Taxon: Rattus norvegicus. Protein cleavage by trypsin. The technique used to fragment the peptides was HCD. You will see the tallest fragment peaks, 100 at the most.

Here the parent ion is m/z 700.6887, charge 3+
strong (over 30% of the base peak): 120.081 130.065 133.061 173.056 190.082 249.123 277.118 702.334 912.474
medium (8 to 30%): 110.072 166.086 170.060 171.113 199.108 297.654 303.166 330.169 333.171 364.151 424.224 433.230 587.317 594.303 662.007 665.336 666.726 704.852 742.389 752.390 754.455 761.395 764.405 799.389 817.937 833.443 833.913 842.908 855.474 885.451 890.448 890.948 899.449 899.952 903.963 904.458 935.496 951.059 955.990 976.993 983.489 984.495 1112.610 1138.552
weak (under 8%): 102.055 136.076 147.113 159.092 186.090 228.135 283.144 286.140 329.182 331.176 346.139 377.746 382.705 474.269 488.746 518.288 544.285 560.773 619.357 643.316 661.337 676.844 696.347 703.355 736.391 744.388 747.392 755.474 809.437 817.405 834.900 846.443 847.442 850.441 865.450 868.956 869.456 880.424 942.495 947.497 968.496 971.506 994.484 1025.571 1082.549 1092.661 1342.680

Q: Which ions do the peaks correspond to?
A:
120.081	imm(F)
249.123	a2
277.118	b2
133.061	y1
173.056	y2-NH3
190.082	y2
912.474	y17^2
890.948	b16-H2O^2 iso1
842.908	b15^2
899.952	b16^2 iso1
904.458	y17-NH3^2 iso1
899.449	b16^2
171.113	internal LG
890.448	b16-H2O^2
903.963	y17-NH3^2
955.990	b17^2
799.389	b14^2
833.443	y15^2
984.495	b18^2
110.072	imm(H)
303.166	y3
364.151	b3
976.993	y18^2
983.489	y9
102.055	imm(E)
1082.549	y10
329.182	internal QSL
869.456	y16^2 iso1
346.139	b3-H2O
703.355	y13^2
868.956	y16^2
286.140	y3-NH3

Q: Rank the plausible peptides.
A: FESAFLSHVVSQHQSLLGN
Chance of being right: 0.99